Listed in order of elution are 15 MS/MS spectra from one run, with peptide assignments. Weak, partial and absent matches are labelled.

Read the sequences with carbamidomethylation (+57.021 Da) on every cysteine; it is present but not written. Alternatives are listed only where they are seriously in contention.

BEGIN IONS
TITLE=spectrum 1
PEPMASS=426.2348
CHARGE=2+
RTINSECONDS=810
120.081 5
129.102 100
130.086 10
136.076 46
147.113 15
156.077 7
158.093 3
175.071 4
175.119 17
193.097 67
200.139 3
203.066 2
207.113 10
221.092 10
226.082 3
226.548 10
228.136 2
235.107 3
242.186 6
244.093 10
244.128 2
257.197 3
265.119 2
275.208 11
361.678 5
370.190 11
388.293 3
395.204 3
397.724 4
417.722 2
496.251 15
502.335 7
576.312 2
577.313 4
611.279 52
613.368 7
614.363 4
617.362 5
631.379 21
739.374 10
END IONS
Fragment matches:
mz,ion
147.113,y1+
275.208,y2+
388.293,y3+
502.335,y4+
631.379,y5+
397.724,y6++
221.092,b2+
129.102,y1-H2O+
130.086,y1-NH3+
257.197,y2-H2O+
613.368,y5-H2O+
193.097,a2+
417.722,precursor-NH3++
200.139,int NI-CO
226.082,int EN-H2O
228.136,int NI
242.186,int IK
244.093,int EN
136.076,Y immonium
Candidate: GYENIKK - 0.95
Calculated mass: 850.4549 Da
Neutral mass: 850.455 Da

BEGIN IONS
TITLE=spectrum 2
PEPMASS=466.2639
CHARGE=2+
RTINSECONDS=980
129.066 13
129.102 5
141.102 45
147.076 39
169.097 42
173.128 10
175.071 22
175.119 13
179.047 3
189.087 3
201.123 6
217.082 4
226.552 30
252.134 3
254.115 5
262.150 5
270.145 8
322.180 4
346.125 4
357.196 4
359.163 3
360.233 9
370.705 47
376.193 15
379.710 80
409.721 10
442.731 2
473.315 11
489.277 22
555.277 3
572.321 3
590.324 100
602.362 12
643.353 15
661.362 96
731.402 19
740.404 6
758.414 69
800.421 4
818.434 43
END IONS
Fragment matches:
mz,ion
175.119,y1+
360.233,y3+
473.315,y4+
602.362,y5+
731.402,y6+
818.434,y7+
409.721,y7++
201.123,b2+
357.196,y6-H2O++
800.421,y7-H2O+
173.128,a2+
Candidate: ISEELGKR - 0.95
Calculated mass: 930.5134 Da
Neutral mass: 930.513 Da

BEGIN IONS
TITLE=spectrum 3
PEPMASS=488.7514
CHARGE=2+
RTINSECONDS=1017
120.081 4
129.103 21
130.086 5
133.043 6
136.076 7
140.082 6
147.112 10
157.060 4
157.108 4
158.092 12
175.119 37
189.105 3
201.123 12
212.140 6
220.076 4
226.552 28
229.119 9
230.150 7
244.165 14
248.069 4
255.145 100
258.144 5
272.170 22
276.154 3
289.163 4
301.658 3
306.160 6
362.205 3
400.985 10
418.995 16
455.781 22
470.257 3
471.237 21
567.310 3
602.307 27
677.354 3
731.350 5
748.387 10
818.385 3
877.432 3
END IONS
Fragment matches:
mz,ion
147.112,y1+
362.205,y3+
677.354,y6+
748.387,y7+
877.432,y8+
229.119,b2+
129.103,y1-H2O+
130.086,y1-NH3+
258.144,y2-NH3+
731.350,y7-NH3+
201.123,a2+
Candidate: VEASIDSQK - 0.90
Calculated mass: 975.4873 Da
Neutral mass: 975.488 Da

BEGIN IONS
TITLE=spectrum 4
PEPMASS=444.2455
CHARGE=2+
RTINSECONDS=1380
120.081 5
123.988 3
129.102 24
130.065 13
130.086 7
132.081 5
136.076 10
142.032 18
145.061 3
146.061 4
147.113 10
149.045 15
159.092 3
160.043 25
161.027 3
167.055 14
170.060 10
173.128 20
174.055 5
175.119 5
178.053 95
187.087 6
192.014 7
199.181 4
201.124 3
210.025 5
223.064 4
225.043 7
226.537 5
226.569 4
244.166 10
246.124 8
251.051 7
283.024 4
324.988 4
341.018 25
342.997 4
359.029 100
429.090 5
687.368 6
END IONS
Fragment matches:
mz,ion
147.113,y1+
244.166,y2+
687.368,y6+
201.124,b2+
129.102,y1-H2O+
130.086,y1-NH3+
173.128,a2+
Candidate: SLTNVEPK - 0.30
Neutral mass: 886.476 Da

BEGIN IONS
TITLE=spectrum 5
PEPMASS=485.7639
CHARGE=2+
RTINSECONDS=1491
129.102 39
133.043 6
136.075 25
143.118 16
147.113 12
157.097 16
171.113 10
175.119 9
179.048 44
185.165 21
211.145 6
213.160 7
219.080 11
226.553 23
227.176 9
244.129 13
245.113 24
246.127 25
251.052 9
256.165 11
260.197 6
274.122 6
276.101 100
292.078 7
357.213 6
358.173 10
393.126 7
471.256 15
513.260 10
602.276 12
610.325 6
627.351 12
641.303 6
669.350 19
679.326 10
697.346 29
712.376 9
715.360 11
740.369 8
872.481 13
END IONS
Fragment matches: no assignments
Candidate: none found
Neutral mass: 969.513 Da

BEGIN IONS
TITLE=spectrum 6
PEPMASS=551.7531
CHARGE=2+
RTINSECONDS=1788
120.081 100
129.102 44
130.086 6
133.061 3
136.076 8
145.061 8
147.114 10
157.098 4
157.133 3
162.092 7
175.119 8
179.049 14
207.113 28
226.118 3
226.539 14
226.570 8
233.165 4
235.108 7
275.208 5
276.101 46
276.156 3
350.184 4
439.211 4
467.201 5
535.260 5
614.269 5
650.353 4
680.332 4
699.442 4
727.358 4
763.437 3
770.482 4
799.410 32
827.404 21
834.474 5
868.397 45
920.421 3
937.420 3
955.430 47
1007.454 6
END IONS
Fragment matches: no assignments
Candidate: no peptide assigned
Neutral mass: 1101.492 Da

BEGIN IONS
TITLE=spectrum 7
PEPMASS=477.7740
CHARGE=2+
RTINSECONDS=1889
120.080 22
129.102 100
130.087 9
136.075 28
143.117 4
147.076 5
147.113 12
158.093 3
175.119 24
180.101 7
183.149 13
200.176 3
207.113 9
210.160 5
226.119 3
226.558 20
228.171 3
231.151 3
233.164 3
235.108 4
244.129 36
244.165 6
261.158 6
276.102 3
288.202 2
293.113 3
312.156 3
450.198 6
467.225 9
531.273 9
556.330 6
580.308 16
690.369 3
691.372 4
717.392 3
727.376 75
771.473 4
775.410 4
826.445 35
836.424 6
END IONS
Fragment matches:
mz,ion
175.119,y1+
467.225,y3+
580.308,y4+
727.376,y5+
826.445,y6+
228.171,b2+
158.093,y1-NH3+
450.198,y3-NH3+
210.160,b2-H2O+
200.176,a2+
233.164,int FL-CO
261.158,int FL
293.113,int YE
120.080,F immonium
136.075,Y immonium
Candidate: KVFLYER - 0.95
Calculated mass: 953.5335 Da
Neutral mass: 953.533 Da

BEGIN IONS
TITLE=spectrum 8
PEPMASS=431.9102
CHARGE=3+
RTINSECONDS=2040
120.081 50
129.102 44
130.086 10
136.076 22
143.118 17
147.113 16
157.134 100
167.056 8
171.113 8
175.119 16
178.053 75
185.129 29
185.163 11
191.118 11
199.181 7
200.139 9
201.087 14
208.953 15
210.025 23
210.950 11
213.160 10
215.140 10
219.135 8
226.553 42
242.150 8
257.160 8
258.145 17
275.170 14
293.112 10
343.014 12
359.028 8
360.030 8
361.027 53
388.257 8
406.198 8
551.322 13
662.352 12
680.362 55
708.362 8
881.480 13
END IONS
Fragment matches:
mz,ion
147.113,y1+
881.480,y7+
171.113,b2+
129.102,y1-H2O+
130.086,y1-NH3+
143.118,a2+
136.076,Y immonium
Candidate: VAELSNYRTLK - 0.55; VAELSNYKTLR - 0.05
Neutral mass: 1292.709 Da

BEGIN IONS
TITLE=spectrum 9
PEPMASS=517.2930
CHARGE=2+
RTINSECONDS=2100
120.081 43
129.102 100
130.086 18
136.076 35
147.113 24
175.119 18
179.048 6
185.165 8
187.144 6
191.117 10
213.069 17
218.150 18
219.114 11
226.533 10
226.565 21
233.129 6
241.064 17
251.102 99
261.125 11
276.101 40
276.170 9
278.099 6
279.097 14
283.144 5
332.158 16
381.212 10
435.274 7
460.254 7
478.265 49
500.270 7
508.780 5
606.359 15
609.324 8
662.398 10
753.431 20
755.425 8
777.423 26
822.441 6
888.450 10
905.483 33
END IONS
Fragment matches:
mz,ion
175.119,y1+
435.274,y3+
662.398,y5+
777.423,y6+
905.483,y7+
888.450,y7-NH3+
508.780,precursor-NH3++
120.081,F immonium
Candidate: KQDNILFR - 0.90
Calculated mass: 1032.5716 Da
Neutral mass: 1032.571 Da

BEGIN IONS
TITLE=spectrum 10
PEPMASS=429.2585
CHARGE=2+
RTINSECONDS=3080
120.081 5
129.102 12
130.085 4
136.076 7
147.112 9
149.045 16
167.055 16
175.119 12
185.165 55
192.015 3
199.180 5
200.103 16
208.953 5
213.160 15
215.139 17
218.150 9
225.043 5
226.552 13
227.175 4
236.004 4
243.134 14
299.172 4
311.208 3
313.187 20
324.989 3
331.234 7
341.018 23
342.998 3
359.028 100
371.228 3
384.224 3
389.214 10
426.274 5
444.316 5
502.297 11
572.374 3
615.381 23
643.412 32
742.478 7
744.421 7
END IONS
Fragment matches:
mz,ion
147.112,y1+
218.150,y2+
331.234,y3+
502.297,y5+
744.421,y7+
227.175,b2+
129.102,y1-H2O+
130.085,y1-NH3+
199.180,a2+
Candidate: LLEGNIAK - 0.90
Calculated mass: 856.5018 Da
Neutral mass: 856.502 Da
Apparently also in the isolation window: LVAQLLAK/2 at m/z 428.29, with b2+ 213.160, y4+ 444.316, y5+ 572.374, y6+ 643.412, y7+ 742.478

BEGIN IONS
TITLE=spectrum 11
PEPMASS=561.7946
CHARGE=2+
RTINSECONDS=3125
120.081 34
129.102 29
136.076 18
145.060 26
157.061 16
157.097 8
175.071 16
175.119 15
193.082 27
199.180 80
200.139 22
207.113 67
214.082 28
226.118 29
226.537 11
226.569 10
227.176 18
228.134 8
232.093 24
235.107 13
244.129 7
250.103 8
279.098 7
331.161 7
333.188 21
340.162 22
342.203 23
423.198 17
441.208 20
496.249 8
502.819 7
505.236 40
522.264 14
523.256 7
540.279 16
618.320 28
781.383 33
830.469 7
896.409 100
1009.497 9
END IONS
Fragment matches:
mz,ion
175.119,y1+
333.188,y3+
505.236,y5+
618.320,y6+
781.383,y7+
896.409,y8+
1009.497,y9+
227.176,b2+
342.203,b3+
496.249,y9-H2O++
199.180,a2+
279.098,int DY
136.076,Y immonium
Candidate: LIDYIGDSAR - 0.98
Calculated mass: 1121.5717 Da
Neutral mass: 1121.575 Da

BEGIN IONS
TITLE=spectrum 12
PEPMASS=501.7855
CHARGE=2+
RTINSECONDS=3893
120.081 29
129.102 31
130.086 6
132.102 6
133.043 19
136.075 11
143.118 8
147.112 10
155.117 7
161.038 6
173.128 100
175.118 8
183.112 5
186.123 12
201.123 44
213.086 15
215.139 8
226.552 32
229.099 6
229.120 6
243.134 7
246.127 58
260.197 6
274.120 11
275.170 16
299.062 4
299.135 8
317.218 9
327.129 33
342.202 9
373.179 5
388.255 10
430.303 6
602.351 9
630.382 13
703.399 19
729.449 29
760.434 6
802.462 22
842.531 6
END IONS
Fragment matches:
mz,ion
147.112,y1+
275.170,y3+
388.255,y4+
630.382,y6+
729.449,y7+
842.531,y8+
274.120,b2+
129.102,y1-H2O+
130.086,y1-NH3+
201.123,y2-NH3+
133.043,a1+
246.127,a2+
342.202,int LVE
Candidate: CLVELIGAK - 0.95
Calculated mass: 1001.5580 Da
Neutral mass: 1001.556 Da

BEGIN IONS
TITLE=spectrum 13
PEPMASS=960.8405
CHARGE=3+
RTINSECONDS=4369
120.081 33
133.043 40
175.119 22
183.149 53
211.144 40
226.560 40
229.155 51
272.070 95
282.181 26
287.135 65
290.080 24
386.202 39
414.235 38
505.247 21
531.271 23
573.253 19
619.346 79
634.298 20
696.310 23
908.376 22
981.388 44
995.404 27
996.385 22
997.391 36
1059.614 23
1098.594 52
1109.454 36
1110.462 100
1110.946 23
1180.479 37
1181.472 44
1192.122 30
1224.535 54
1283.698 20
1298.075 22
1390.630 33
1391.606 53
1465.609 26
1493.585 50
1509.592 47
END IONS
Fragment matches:
mz,ion
1059.614,y11+
1283.698,y13+
1098.594,y22++
287.135,b3+
386.202,b4+
Candidate: TGQVIGEPQGPISAYVHSPVTGTVTSVAK - 0.60
Neutral mass: 2879.500 Da

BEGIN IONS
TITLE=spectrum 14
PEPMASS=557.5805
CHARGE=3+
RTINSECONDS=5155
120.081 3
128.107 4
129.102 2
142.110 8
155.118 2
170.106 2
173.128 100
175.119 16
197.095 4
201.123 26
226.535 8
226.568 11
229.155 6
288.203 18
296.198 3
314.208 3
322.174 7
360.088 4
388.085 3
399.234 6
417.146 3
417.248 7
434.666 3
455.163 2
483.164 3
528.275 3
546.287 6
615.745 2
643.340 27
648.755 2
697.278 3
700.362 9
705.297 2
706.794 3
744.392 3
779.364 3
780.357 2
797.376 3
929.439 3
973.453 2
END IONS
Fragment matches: no assignments
Candidate: no peptide assigned
Neutral mass: 1669.720 Da

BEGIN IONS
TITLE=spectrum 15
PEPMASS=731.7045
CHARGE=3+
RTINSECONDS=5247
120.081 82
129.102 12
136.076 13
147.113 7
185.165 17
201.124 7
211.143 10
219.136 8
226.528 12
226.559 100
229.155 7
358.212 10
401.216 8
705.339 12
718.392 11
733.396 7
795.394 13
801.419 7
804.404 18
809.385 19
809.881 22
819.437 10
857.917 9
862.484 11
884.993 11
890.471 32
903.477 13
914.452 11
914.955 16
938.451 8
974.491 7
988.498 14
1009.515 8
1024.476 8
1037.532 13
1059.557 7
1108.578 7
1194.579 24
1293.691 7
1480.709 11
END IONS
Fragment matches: no assignments
Candidate: unidentified
Neutral mass: 2192.092 Da

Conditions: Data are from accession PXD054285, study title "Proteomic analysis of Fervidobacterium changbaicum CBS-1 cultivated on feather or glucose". Sample origin: Fervidobacterium changbaicum. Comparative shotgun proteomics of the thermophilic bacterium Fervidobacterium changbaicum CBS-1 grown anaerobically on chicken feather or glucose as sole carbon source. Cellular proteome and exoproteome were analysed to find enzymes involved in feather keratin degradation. Sample conditions: strain: CBS-1; genome: CP026721. Enzyme used for proteolysis: trypsin. Mass spectrometer: Orbitrap Exploris 480.